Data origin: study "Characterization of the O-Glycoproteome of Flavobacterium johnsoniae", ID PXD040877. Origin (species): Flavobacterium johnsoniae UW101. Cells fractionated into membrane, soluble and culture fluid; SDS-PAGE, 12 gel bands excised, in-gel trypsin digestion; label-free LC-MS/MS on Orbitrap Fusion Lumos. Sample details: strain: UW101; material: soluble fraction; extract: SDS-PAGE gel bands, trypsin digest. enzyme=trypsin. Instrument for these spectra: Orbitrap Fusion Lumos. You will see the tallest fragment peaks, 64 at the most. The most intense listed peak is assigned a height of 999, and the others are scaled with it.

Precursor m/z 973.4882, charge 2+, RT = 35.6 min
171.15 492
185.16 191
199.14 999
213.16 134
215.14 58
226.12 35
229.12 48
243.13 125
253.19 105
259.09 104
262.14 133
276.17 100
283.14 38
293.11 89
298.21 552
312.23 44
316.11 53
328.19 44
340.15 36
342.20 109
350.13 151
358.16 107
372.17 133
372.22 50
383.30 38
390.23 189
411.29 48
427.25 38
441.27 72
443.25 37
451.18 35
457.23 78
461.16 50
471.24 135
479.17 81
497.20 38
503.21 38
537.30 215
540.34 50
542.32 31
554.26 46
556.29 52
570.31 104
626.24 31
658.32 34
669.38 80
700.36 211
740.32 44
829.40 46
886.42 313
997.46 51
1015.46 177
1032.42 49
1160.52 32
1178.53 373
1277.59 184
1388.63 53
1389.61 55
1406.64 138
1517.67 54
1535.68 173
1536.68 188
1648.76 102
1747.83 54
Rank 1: VVVIEEVYEGEYFKDK [near certain, 99%]
PTMs: none
Error: -5.2 ppm
Share of listed intensity explained: 89%
Species: Flavobacterium johnsoniae
Labelled peaks: 262.14 -> y2; 390.23 -> y3; 537.30 -> y4; 700.36 -> y5; 829.40 -> y6; 886.42 -> y7; 1015.46 -> y8; 1178.53 -> y9; 1277.59 -> y10; 1406.64 -> y11; 1535.68 -> y12; 1648.76 -> y13; 1747.83 -> y14; 199.14 -> b2; 298.21 -> b3; 411.29 -> b4; 540.34 -> b5; 669.38 -> b6; 372.22 -> y3-H2O; 997.46 -> y8-H2O; 1160.52 -> y9-H2O; 1388.63 -> y11-H2O; 1389.61 -> y11-NH3; 1517.67 -> y12-H2O; 171.15 -> a2; 383.30 -> a4; 185.16 -> int(VI-CO); 213.16 -> int(VI); 215.14 -> int(IE-CO); 229.12 -> int(EV); 243.13 -> int(IE); 259.09 -> int(EE); 276.17 -> int(FK); 293.11 -> int(YE); 312.23 -> int(VVI); 316.11 -> int(EGE); 340.15 -> int(EEV-H2O); 342.20 -> int(VIE); 350.13 -> int(YEG); 358.16 -> int(EEV); 372.17 -> int(IEE); 441.27 -> int(VVIE); 471.24 -> int(VIEE); 479.17 -> int(YEGE); 497.20 -> int(GEYF); 554.26 -> int(YFKD); 1536.68 -> y12 isotope